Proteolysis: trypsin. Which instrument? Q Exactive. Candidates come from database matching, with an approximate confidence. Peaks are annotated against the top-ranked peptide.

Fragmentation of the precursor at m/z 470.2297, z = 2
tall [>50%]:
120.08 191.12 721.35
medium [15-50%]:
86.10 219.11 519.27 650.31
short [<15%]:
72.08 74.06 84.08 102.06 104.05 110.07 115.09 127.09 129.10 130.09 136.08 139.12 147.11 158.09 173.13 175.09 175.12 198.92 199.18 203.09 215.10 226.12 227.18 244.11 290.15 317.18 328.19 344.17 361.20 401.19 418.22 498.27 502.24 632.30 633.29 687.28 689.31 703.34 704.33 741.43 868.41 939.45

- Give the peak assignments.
  m/z 175.12: y1 +R
m/z 361.20: y2 +W
m/z 418.22: y3 +G
m/z 519.27: y4 +T
m/z 650.31: y5 +M
m/z 721.35: y6 +A
m/z 868.41: y7 +F
m/z 219.11: b2 +AF
m/z 290.15: b3 +A
m/z 158.09: y1-NH3
m/z 344.17: y2-NH3
m/z 401.19: y3-NH3
m/z 502.24: y4-NH3
m/z 632.30: y5-H2O
m/z 633.29: y5-NH3
m/z 703.34: y6-H2O
m/z 704.33: y6-NH3
m/z 191.12: a2
m/z 939.45: precursor
m/z 175.09: AM-CO internal
m/z 203.09: AM internal
m/z 244.11: GW internal
m/z 74.06: imm. T
m/z 104.05: imm. M
m/z 120.08: imm. F

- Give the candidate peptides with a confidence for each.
    AFAMTGWR [0.99]